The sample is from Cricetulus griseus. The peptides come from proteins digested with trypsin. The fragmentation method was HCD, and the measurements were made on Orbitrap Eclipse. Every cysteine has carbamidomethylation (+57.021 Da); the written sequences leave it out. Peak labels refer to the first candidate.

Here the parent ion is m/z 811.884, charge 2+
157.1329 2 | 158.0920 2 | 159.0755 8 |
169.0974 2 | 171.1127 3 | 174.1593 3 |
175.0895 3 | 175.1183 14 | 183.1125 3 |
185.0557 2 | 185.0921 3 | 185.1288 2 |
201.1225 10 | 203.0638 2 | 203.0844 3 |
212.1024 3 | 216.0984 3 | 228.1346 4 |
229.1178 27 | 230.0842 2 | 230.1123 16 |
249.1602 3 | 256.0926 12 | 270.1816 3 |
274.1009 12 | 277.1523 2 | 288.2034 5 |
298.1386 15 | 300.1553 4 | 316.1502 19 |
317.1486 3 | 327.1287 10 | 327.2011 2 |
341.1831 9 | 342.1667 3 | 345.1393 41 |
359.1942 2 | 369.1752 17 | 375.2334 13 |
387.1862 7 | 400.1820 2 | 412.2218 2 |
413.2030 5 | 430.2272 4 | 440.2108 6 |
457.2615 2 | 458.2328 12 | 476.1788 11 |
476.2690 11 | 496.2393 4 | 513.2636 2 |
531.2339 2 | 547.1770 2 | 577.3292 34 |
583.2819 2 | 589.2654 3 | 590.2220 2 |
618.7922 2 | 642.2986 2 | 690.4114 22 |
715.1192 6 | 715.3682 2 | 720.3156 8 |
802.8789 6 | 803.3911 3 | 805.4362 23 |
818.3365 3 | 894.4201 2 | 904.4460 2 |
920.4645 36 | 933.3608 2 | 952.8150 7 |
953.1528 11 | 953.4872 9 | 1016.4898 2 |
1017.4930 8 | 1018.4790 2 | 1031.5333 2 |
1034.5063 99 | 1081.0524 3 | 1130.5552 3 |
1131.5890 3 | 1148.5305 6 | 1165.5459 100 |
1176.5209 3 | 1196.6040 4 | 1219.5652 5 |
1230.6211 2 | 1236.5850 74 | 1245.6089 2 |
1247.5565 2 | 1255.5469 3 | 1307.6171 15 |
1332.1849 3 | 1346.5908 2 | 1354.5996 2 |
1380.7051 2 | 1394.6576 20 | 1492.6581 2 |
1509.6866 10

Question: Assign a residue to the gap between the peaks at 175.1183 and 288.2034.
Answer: Delta = 113.0851; match: leucine or isoleucine (L/I) (residue mass 113.0841).

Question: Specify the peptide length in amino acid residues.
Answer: Number of residues: 15.

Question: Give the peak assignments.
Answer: 175.1183 is y1; 288.2034 is y2; 375.2334 is y3; 577.3292 is y5; 690.4114 is y6; 805.4362 is y7; 920.4645 is y8; 1034.5063 is y9; 1165.5459 is y10; 583.2819 is y10++; 1236.5850 is y11; 618.7922 is y11++; 1307.6171 is y12; 1394.6576 is y13; 1509.6866 is y14; 229.1178 is b2; 316.1502 is b3; 387.1862 is b4; 589.2654 is b6; 818.3365 is b8; 933.3608 is b9; 158.0920 is y1-NH3; 1016.4898 is y9-H2O; 1017.4930 is y9-NH3; 1148.5305 is y10-NH3; 1219.5652 is y11-NH3; 1492.6581 is y14-NH3; 298.1386 is b3-H2O; 369.1752 is b4-H2O; 440.2108 is b5-H2O; 201.1225 is a2; 359.1942 is a4; 802.8789 is prec-H2O++; 159.0755 is int SA; 175.0895 is int AM-CO; 185.0557 is int DS-H2O; 203.0638 is int DS; 203.0844 is int AM; 212.1024 is int SAA-H2O; 230.1123 is int SAA; 256.0926 is int DSA-H2O; 274.1009 is int DSA; 345.1393 is int DSAA

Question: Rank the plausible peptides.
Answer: IDSAAMNDDITTSLR (0.99)

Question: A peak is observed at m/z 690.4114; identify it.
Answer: It is y6 at m/z 690.4114: the last 6 residues (ITTSLR), charge 1+.

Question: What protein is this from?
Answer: Exosome complex exonuclease RRP44 (A0A8C2MWB4), residues 597 to 611 (not unique: other genes encoding it, 2).

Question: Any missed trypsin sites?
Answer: Zero missed sites.

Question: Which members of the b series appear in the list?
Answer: b2, b3, b4, b6, b8 and b9.